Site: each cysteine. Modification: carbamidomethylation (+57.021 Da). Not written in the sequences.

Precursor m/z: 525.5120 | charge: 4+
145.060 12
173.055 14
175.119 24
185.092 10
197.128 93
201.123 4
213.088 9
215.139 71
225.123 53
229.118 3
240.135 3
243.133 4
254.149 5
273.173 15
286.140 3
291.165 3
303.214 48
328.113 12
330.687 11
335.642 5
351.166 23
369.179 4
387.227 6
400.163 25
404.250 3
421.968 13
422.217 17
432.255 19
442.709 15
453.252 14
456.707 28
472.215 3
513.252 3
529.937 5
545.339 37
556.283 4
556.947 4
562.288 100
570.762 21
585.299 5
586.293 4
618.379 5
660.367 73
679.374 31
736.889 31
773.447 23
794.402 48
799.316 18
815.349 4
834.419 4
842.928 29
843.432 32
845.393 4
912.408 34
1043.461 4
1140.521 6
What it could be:
- ELGDPDDARDELIDLEKR 99%
Molecular formula: C87H143N25O35
Calculated mass: 2098.0178 Da
Precursor mass error: +0.5 ppm
Protein match: Lon protease (lon, B8GX12)
Residues: 236-253
Order taken from the database: E1-L2, G3-D4, A8-L12
Assigned peaks: GD-CO internal = 145.060 | GD internal = 173.055 | y1 = 175.119 | DP-CO internal = 185.092 | ID-CO internal = 201.123 | DP internal = 213.088 | a2 = 215.139 | b2-H2O = 225.123 | ID internal = 229.118 | b2 = 243.133 | y4²⁺ = 273.173 | LGD internal = 286.140 | y2 = 303.214 | DPD internal = 328.113 | y5²⁺ = 330.687 | y6²⁺ = 387.227 | y3 = 432.255 | y11³⁺ = 453.252 | ARDE internal = 472.215 | y13³⁺ = 529.937 | y4 = 545.339 | y14³⁺ = 562.288 | y5 = 660.367 | y11²⁺ = 679.374 | y12²⁺ = 736.889 | y6 = 773.447 | y13²⁺ = 794.402 | y14-NH3²⁺ = 834.419 | y14²⁺ = 842.928 | y14²⁺+i = 843.432

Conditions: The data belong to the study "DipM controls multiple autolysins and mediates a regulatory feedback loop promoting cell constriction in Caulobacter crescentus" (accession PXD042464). Sample from Caulobacter vibrioides. Formaldehyde-crosslinked cells grown in M2G with xylose were lysed (French press, Triton X-100), anti-FLAG magnetic bead pull-down, on-bead trypsin digestion, C18 cleanup, LC-MS/MS on Q Exactive Plus. Proteins were proteolysed with trypsin. Note that the data were acquired on Q Exactive Plus with HCD fragmentation.